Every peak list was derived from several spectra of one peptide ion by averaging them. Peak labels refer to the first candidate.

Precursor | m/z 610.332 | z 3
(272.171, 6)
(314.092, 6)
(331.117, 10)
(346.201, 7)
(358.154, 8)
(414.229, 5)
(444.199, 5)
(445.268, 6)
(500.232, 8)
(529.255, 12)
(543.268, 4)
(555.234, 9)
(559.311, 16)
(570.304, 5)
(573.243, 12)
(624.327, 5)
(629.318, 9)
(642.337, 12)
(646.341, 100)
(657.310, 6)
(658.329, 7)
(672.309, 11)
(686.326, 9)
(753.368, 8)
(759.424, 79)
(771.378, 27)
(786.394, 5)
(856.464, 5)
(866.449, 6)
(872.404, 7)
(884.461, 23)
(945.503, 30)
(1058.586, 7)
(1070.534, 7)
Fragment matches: 331.117 internal SQD | 346.201 y_3 | 358.154 internal DLE | 414.229 b_4 | 444.199 internal SQDL | 445.268 y_4 | 529.255 b_5 | 559.311 y_5 | 624.327 b_6-H2O | 629.318 y_6-NH3 | 642.337 b_6 | 646.341 y_6 | 753.368 b_7-H2O | 759.424 y_7 | 771.378 b_7 | 856.464 a_8 | 866.449 b_8-H2O | 884.461 b_8 | 945.503 y_8 | 1058.586 y_9 | 1070.534 b_9
Proposed peptide: VVSQDLELWISNVQAK, 99%
Modified residues: none; Explained intensity: 80%; Order taken from the database: V1-Q4, Q14-K16

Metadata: The sample was sourced from Zea mays. Fragmentation by CID.